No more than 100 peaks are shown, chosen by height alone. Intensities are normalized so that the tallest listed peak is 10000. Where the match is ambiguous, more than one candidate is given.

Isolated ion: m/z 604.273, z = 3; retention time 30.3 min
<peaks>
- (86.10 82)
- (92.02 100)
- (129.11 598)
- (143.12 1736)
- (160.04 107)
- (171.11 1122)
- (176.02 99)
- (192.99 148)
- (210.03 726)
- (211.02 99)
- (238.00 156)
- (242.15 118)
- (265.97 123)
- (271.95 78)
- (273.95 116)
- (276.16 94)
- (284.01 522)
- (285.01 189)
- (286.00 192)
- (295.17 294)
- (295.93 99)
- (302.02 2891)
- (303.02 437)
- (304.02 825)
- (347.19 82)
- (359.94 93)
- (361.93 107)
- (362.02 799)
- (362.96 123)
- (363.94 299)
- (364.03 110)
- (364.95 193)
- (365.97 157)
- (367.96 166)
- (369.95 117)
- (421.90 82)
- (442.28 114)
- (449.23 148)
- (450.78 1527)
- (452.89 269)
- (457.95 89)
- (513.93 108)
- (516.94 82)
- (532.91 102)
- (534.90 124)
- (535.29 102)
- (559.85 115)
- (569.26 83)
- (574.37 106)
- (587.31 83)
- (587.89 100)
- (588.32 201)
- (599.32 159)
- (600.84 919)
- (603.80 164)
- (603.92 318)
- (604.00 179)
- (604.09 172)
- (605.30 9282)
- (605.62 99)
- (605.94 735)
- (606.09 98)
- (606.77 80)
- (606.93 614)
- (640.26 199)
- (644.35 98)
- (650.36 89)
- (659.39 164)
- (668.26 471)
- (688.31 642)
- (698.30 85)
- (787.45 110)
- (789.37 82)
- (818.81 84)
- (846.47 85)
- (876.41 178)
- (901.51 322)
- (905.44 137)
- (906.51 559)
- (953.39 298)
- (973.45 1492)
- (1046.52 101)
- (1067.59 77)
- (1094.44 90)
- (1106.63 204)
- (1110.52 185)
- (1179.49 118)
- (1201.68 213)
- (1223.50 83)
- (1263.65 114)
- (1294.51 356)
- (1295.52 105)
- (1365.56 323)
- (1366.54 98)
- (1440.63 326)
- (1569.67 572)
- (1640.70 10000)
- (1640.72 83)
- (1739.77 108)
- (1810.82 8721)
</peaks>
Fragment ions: 143.12 = a2; 171.11 = b2; 242.15 = b3; 276.16 = y2; 347.19 = y3; 688.31 = y6; 789.37 = y7; 876.41 = y8; 973.45 = y9; 1110.52 = y10; 1440.63 = y13; 1569.67 = y14; 1640.70 = y15; 1739.77 = y16; 1810.82 = precursor
What it could be:
1. AVAEDSQHPSTPEDAKE (confident)
Modifications: none
Formula: C74H115N21O32
Calculated mass: 1809.8017 Da
Intensity explained: 45%
Backbone bonds with an ion: 11 of 16
Protein match: Ribosome-binding factor A (rbfA, C3K258)
Residues: 115-131
Taxon: Pseudomonas fluorescens
Neutral mass: 1809.797 Da
Residues whose order the peaks leave open: D5-Q7, P12-D14, K16-E17

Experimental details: Sample origin: Pseudomonas fluorescens. The sample: material: cells; medium: BHI broth; time: 24 h growth; extract: whole-cell lysate, tryptic digest. Enzyme: trypsin. Instrument = TripleTOF 6600.